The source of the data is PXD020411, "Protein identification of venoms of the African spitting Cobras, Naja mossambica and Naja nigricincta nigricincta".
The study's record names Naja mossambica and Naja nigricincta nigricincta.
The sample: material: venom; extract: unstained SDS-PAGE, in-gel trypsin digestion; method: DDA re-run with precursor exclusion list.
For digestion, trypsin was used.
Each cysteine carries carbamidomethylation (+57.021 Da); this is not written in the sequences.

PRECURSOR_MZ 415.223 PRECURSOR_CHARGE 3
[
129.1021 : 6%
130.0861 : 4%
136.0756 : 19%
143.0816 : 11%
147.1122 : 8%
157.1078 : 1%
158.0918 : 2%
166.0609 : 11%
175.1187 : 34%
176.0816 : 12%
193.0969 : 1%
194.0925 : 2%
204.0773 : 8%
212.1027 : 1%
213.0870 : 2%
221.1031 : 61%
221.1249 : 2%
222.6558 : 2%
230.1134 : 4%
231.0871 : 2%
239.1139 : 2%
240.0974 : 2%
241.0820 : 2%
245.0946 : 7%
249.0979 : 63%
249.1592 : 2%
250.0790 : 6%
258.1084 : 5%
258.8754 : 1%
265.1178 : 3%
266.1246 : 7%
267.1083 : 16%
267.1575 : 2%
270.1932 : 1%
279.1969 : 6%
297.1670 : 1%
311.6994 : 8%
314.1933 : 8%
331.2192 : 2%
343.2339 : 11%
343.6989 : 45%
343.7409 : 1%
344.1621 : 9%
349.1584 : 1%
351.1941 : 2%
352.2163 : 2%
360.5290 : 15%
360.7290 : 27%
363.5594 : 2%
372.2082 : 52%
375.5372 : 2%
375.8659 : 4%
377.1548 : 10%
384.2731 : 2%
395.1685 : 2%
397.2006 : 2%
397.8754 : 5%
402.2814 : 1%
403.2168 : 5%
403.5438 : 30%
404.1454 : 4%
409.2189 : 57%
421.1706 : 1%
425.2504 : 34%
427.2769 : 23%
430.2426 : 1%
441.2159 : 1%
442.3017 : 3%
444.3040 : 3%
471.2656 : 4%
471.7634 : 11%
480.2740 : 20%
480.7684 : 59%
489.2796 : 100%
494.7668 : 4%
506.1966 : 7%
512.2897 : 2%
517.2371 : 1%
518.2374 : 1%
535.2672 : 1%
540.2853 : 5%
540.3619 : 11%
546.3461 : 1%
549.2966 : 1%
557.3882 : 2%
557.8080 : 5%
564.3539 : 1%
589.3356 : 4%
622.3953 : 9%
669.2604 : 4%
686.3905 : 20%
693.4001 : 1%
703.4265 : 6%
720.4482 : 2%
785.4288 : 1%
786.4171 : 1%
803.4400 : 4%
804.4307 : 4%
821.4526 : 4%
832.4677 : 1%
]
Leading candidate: QEHREYLLR - 60% or something unlisted - 40%
Measured neutral mass: 1242.647 Da
Fragment annotation: 175.1187 (y1+); 564.3539 (y4+); 693.4001 (y5+); 425.2504 (y6++); 258.1084 (b2+); 395.1685 (b3+); 535.2672 (b8++); 157.1078 (y1-H2O+); 158.0918 (y1-NH3+); 270.1932 (y2-H2O+); 832.4677 (y6-NH3+); 549.2966 (y8-H2O++); 240.0974 (b2-H2O+); 241.0820 (b2-NH3+); 377.1548 (b3-H2O+); 230.1134 (a2+); 409.2189 (precursor-H2O+++); 136.0756 (imm(Y))